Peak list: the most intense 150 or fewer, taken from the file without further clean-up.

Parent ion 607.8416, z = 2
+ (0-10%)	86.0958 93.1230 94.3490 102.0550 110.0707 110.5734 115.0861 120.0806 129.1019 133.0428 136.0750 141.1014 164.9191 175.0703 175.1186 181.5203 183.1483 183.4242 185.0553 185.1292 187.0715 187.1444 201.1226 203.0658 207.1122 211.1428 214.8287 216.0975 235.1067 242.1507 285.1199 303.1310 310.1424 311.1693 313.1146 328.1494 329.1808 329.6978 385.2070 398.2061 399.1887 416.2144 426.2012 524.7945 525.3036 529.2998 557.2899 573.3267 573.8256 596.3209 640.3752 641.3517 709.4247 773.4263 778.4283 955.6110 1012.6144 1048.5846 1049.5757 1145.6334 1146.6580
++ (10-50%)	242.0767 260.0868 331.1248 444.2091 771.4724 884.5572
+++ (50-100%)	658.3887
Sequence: DSGALLPSSLVR
Reliability: very high, 99%
PTMs: none; Formula: C52H91N15O18; Monoisotopic mass: 1213.6667 Da; Mass error: +1.6 ppm; Protein match: Uncharacterized protein (TGME49_250820, A0A125YIE5); Location: 989-1000; Residues whose order the peaks leave open: D1-S2, P7-V11
Marked peaks:
ion	m/z
y6	658.3887
y7	771.4724
y8	884.5572
b4	331.1248
b3-H2O	242.0767
b3	260.0868
b5	444.2091
immonium L/I	86.0958
y1	175.1186
y10	1012.6144
b4-H2O	313.1146
internal SGA	216.0975
a5	416.2144
a4	303.1310
y6^2	329.6978
internal GAL	242.1507
internal LPSS	385.2070
b2-H2O	185.0553
b2	203.0658
b6	557.2899
y6-H2O	640.3752
b5-H2O	426.2012
internal SGAL	329.1808
internal LP-CO	183.1483
a6	529.2998
internal LP	211.1428
internal SL	201.1226
a2	175.0703
internal AL	185.1292

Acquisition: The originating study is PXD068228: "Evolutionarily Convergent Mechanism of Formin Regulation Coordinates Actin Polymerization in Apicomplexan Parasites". The sample comes from Toxoplasma gondii ME49. Conditions of this sample: strain: ME49; extract: in-gel tryptic digest. Proteins were subjected to digestion with trypsin. MS used: Orbitrap Eclipse.